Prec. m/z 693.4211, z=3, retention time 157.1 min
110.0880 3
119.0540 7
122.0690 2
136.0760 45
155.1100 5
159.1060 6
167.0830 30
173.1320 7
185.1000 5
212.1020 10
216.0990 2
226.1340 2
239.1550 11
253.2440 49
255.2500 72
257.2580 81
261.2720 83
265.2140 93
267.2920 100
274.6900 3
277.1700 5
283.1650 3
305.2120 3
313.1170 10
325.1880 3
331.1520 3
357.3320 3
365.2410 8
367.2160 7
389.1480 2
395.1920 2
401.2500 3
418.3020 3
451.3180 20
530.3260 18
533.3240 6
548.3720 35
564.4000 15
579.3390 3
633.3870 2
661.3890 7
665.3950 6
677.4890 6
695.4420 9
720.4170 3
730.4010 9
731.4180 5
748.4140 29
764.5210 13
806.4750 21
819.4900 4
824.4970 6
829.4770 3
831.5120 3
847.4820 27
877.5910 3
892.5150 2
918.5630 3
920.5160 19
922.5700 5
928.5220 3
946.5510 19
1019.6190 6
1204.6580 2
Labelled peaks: y2++ at 274.6900; cleaved tag at 305.2120; b1+ at 418.3020; y1+ at 451.3180; b2+ at 533.3240; y2+ at 548.3720; a3+ at 633.3870; b3+ at 661.3890; y3+ at 695.4420; a4+ at 720.4170; b4-H2O+ at 730.4010; b4+ at 748.4140; a5+ at 819.4900; b5-H2O+ at 829.4770; b5+ at 847.4820; a6+ at 918.5630; y5+ at 922.5700; b6+ at 946.5510; y6+ at 1019.6190
Candidates, best first:
* [TMTpro]-LDQSVVIPNLFPK[TMTpro] - 99%
Modifications: a TMTpro tag on the N-terminus and a TMTpro tag on K13 | Monoisotopic mass: 2077.2433 Da | Precursor mass error: -0.9 ppm | Matched intensity: 20% | Cleavages seen: 11 of 12 | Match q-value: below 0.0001 | Measured neutral mass: 2077.241 Da | Residues whose order the peaks leave open: N9-L10

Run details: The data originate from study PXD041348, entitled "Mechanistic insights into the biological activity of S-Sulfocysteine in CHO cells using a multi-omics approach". In terms of species, the sample is from Cricetulus griseus. Sample details: run type: fraction series; strain: CHO-K1 GS; material: cells; extract: tryptic peptides, high pH reversed-phase fraction; fraction: fraction 4. Cleaved with trypsin. Data were collected on timsTOF Pro.